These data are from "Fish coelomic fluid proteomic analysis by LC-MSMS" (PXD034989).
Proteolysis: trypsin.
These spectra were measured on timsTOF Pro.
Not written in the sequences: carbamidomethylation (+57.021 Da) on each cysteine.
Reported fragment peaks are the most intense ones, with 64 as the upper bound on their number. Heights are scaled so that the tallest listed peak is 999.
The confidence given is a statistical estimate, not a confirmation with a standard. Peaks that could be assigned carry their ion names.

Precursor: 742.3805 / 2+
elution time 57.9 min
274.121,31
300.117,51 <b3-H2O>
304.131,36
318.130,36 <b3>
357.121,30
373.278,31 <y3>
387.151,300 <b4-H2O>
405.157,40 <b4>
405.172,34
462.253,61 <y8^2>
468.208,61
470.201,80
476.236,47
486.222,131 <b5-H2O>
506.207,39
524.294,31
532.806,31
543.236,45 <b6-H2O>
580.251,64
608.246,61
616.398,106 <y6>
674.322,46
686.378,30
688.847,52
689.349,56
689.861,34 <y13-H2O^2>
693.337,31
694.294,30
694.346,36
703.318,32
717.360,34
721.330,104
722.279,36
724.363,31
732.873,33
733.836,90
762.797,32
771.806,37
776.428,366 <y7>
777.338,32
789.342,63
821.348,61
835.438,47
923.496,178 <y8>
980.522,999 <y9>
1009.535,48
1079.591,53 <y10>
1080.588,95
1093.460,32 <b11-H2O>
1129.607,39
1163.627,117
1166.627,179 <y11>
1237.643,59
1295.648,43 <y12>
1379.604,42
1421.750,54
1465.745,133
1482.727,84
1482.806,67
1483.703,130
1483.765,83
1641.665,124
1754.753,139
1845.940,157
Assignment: STESVGFCSGVILK, probability 99%
PTMs: only the fixed ones
Elemental formula: C64H106N16O22S
Explained intensity: 49%
Observed mass: 1482.746 Da
Stretches of unproven order: S1-T2, S9-V11, I12-K14